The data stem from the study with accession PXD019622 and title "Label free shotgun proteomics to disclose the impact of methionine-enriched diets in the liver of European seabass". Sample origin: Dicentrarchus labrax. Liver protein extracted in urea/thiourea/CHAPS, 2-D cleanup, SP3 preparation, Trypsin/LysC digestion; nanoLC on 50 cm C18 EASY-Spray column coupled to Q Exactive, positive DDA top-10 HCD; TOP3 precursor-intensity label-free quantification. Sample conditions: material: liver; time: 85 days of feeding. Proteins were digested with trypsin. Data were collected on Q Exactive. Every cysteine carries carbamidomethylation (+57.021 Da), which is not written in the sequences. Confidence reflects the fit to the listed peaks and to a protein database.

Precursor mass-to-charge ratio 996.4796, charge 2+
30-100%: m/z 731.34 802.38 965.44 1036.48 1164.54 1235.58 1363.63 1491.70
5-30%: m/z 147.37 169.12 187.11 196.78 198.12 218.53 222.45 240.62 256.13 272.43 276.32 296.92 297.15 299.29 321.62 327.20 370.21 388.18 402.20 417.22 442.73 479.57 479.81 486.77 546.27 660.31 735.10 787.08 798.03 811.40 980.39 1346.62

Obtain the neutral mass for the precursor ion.
In daltons, 1990.945, from (m/z − 1.00728) × 2.

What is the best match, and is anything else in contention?
VSSNLQQAQAYAANENQR
Reliability: confident
Next best: none close

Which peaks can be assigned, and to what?
y3+ 417.22, y4+ 546.27, y5+ 660.31, y6+ 731.34, y7+ 802.38, y8+ 965.44, y9+ 1036.48, y10+ 1164.54, y11+ 1235.58, y12+ 1363.63, y13+ 1491.70, b2+ 187.11, b4+ 388.18, y12-NH3+ 1346.62, b3-H2O+ 256.13, b8-NH3+ 811.40, internal LQQ 370.21, internal SSNL 402.20

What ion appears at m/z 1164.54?
m/z 1164.54 represents y10+, namely the last 10 residues (QAYAANENQR), charge 1+.

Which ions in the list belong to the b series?
b2 and b4.

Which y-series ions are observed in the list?
y3, y4, y5, y6, y7, y8, y9, y10, y11, y12 and y13.